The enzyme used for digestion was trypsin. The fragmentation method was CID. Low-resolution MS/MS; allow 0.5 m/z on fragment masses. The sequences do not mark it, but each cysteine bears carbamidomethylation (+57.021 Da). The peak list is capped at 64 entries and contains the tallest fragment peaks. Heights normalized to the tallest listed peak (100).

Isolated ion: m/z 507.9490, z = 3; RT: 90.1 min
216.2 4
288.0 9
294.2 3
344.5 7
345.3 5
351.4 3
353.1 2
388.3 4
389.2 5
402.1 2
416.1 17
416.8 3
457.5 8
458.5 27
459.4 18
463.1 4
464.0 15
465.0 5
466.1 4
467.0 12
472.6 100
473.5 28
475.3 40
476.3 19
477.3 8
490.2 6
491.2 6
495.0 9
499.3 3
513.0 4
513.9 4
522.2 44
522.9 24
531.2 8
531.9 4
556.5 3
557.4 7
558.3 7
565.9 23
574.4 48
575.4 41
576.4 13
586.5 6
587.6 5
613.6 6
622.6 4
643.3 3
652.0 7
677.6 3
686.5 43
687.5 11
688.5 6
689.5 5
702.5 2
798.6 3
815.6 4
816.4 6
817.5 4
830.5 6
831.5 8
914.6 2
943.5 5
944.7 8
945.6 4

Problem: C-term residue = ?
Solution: It is lysine (K).

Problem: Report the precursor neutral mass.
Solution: From (m/z − 1.00728) × 3 we get 1520.825 Da.

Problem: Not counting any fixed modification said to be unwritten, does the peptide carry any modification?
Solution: No modifications to list.

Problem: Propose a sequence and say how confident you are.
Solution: LEMAMKELSTLKK, highly likely

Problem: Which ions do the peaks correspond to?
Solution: 388.3 -> y3, 565.9 -> y10-H2O 2+

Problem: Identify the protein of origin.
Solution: Coiled-coil domain-containing protein 102B (CCDC102B, Q68D86), residues 127 to 139.

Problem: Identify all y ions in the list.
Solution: y3.

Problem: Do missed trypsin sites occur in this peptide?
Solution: The missed-cleavage count is 2, with no cut after K6 and K12.